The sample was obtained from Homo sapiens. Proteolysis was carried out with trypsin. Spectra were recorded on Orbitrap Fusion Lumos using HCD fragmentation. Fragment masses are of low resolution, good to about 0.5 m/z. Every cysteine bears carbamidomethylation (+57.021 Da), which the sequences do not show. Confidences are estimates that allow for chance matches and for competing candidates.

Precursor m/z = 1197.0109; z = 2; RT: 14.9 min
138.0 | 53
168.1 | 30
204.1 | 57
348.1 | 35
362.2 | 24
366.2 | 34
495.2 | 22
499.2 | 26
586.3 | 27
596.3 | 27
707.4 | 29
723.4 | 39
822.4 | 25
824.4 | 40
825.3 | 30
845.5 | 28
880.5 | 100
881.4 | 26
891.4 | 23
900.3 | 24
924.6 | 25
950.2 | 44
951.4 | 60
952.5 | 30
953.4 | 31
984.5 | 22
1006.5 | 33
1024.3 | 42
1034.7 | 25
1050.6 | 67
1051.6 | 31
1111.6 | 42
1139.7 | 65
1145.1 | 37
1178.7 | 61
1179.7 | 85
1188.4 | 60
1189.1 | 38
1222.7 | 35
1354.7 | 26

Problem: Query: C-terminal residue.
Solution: Serine (S).

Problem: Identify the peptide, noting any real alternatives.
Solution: DSYETSQLDDQSAETHSHKQS
Match confidence: 0.99

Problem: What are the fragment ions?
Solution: 348.1 b3-H2O+; 362.2 y3+; 366.2 b3+; 495.2 b4+; 499.2 y4+; 586.3 y5+; 596.3 b5+; 723.4 y6+; 824.4 y7+; 924.6 b8+; 950.2 y17++; 953.4 y8+; 1006.5 y9-H2O+; 1024.3 y9+; 1111.6 y10+; 1139.7 y20++; 1188.4 p-H2O++; 1354.7 y12+

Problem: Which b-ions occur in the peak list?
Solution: b3, b4, b5 and b8.

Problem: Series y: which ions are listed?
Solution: y3, y4, y5, y6, y7, y8, y9, y10, y12, y17 and y20.

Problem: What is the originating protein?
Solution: Osteopontin (SPP1, P10451), residues 223 to 243.

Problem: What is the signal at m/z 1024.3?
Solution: Identity of m/z 1024.3: y9+ - the last 9 residues (AETHSHKQS), charge 1+.